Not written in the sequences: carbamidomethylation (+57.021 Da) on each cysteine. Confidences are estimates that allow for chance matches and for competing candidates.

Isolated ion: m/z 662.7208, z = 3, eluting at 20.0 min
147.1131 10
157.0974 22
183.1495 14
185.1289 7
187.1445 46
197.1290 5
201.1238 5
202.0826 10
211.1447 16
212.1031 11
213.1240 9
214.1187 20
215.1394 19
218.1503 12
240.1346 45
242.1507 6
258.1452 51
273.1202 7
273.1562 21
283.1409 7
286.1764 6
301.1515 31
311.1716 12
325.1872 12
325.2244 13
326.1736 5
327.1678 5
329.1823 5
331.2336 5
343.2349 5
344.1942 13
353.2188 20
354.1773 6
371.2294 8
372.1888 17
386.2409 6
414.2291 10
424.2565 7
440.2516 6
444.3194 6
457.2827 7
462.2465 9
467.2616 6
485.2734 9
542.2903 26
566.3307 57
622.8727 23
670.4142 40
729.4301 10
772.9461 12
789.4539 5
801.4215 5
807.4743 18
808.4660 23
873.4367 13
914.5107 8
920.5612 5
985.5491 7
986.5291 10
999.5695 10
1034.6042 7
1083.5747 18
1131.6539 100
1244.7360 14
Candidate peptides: {"GVTIASGGVLPNIHPELLAK": "99%"}
Mods: none
Calculated monoisotopic mass: 1985.1310 Da
Matched intensity: 73%
Bond coverage: 15 of 19
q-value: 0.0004
Protein match: Core histone macro-H2A.1 (Macroh2a1, Q9QZQ8)
Residues: 97-116
Species: Mus musculus
Observed mass: 1985.141 Da
Residues the ladder does not order: G1-V2, G7-V9, P15-E16
Annotated peaks:
147.11: y1
157.10: b2
183.15: int LP-CO
185.13: int IA
187.14: int TI-CO
197.13: int TI-H2O
201.12: y2-NH3
202.08: int SGG
211.14: int LP
212.10: int PN
214.12: int GGV
215.14: int TI
218.15: y2
240.13: b3-H2O
258.15: b3
273.12: int ASGG
286.18: int TIA
301.15: int SGGV
325.19: int LPN
329.18: int IASG
331.23: y3
343.23: a4
353.22: b4-H2O
371.23: b4
424.26: b5-H2O
444.32: y4
462.25: int PNIH
566.33: y10(2+)
622.87: y11(2+)
670.41: y6
729.43: y14(2+)
772.95: y15(2+)
807.47: y7
808.47: y16(2+)
920.56: y8
1034.60: y9
1131.65: y10
1244.74: y11

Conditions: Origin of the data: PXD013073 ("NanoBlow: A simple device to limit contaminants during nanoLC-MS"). The origin of the sample is Mus musculus. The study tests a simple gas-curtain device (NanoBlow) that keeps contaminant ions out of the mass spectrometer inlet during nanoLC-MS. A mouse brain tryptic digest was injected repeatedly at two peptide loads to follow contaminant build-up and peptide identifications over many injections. Sample conditions: material: brain tryptic digest; dose: 500 ng peptide injected. Proteins were proteolysed with trypsin. Instrument: Q Exactive, HCD.